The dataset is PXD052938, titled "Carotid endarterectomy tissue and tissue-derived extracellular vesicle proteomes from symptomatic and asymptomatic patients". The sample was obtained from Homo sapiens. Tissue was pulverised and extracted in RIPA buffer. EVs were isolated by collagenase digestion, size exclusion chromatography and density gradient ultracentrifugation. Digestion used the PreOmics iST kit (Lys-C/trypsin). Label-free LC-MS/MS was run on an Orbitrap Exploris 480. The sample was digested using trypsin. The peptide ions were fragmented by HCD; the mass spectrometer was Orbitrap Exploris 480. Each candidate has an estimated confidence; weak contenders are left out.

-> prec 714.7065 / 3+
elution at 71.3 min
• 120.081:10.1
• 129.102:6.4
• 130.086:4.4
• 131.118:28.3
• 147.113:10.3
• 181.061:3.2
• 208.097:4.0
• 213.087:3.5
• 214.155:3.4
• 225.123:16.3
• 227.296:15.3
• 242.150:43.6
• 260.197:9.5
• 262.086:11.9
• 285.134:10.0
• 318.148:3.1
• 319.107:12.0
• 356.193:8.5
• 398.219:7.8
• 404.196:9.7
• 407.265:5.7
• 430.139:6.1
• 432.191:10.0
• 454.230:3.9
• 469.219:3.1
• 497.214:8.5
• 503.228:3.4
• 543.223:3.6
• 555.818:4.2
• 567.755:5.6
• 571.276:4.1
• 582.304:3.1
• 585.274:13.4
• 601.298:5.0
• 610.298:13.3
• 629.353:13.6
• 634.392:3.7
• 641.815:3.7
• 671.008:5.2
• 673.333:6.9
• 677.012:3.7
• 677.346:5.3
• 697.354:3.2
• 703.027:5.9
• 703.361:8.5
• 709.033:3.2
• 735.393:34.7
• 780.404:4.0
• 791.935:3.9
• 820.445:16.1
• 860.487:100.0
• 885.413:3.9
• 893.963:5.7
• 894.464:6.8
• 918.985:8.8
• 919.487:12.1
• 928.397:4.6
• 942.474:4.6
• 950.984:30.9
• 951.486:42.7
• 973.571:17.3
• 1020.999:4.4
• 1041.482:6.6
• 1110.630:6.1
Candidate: LQNM(+15.99)GLPDFHIPENLFLK
Estimated probability: 99%
Other possibilities: none found
Calculated monoisotopic mass: 2141.0979 Da; Explained intensity: 82%; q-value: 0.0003; From protein: Apolipoprotein B-100 (APOB, P04114); Taxon: Homo sapiens; Neutral mass: 2141.098 Da; Order not shown by the fragments: P7-D8, P12-E13, N14-L15
What each peak is: 147.113 y1 | 260.197 y2 | 407.265 y3 | 634.392 y5 | 860.487 y7 | 973.571 y8 | 1110.630 y9 | 555.818 y9^2+ | 629.353 y10^2+ | 735.393 y12^2+ | 791.935 y13^2+ | 820.445 y14^2+ | 893.963 y15^2+ | 950.984 y16^2+ | 677.012 y17^3+ | 242.150 b2 | 356.193 b3 | 503.228 b4 | 673.333 b6 | 885.413 b8 | 585.274 b10^2+ | 641.815 b11^2+ | 129.102 y1-H2O | 130.086 y1-NH3 | 918.985 y16-CH4SO^2+ | 942.474 y16-NH3^2+ | 225.123 b2-NH3 | 543.223 b5-NH3 | 214.155 a2 | 709.033 parent-NH3^3+ | 213.087 internal PD | 262.086 internal NM(+15.99) | 285.134 internal FH | 318.148 internal M(+15.99)GL | 319.107 internal NM(+15.99)G | 398.219 internal FHI | 432.191 internal NM(+15.99)GL | 454.230 internal IPEN | 497.214 internal PDFH | 601.298 internal PENLF | 610.298 internal PDFHI | 120.081 immonium F | 677.346 y17^3+ isotope | 894.464 y15^2+ isotope | 919.487 y16-CH4SO^2+ isotope | 951.486 y16^2+ isotope